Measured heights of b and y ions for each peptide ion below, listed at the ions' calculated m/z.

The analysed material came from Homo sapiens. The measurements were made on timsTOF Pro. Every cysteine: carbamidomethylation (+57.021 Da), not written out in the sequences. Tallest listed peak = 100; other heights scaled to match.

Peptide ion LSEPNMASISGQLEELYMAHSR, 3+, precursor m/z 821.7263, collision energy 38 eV
* 399.210 -> 70 <y3>;
* 439.221 -> 79 <y7^2>;
* 470.247 -> 71 <y4>;
* 568.264 -> 100 <y9^2>;
* 601.287 -> 76 <y5>;
* 672.302 -> 53 <b6>;
* 717.346 -> 51 <y12^2>;
* 760.862 -> 75 <y13^2>;
* 764.351 -> 41 <y6>;
* 817.404 -> 57 <y14^2>;
* 830.371 -> 27 <b8>;
* 860.920 -> 71 <y15^2>;
* 877.435 -> 62 <y7>;
* 896.438 -> 85 <y16^2>;
* 961.959 -> 43 <y17^2>;
* 1006.477 -> 17 <y8>;
* 1018.980 -> 65 <y18^2>;
* 1067.506 -> 55 <y19^2>;
* 1132.028 -> 49 <y20^2>;
* 1135.520 -> 24 <y9>;
* 1175.544 -> 55 <y21^2>;
* 1248.604 -> 50 <y10>

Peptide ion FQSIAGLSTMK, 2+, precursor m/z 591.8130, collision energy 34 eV
* 276.134 -> 48 <b2>;
* 363.166 -> 64 <b3>;
* 379.201 -> 84 <y3>;
* 466.233 -> 83 <y4>;
* 579.317 -> 58 <y5>;
* 636.339 -> 100 <y6>;
* 707.376 -> 86 <y7>;
* 820.460 -> 85 <y8>;
* 907.492 -> 68 <y9>;
* 1035.550 -> 69 <y10>

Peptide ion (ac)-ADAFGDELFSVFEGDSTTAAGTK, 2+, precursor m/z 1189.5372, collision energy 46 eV
* 229.082 -> 34 <b2>;
* 300.119 -> 36 <b3>;
* 305.182 -> 56 <y3>;
* 376.219 -> 32 <y4>;
* 447.187 -> 50 <b4>;
* 447.256 -> 39 <y5>;
* 504.209 -> 27 <b5>;
* 548.304 -> 42 <y6>;
* 619.236 -> 62 <b6>;
* 649.352 -> 65 <y7>;
* 736.384 -> 29 <y8>;
* 748.278 -> 91 <b7>;
* 851.411 -> 31 <y9>;
* 861.362 -> 100 <b8>;
* 908.432 -> 76 <y10>;
* 1008.431 -> 62 <b9>;
* 1037.475 -> 19 <y11>;
* 1095.463 -> 14 <b10>;
* 1184.543 -> 32 <y12>;
* 1194.531 -> 41 <b11>;
* 1283.611 -> 6 <y13>;
* 1341.600 -> 20 <b12>;
* 1370.643 -> 22 <y14>;
* 1517.712 -> 22 <y15>

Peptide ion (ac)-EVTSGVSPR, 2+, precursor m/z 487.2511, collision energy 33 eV
* 272.172 -> 100 <y2>;
* 459.209 -> 17 <b4>;
* 515.294 -> 8 <y5>;
* 602.326 -> 27 <y6>;
* 615.298 -> 59 <b6>;
* 702.330 -> 50 <b7>;
* 703.373 -> 26 <y7>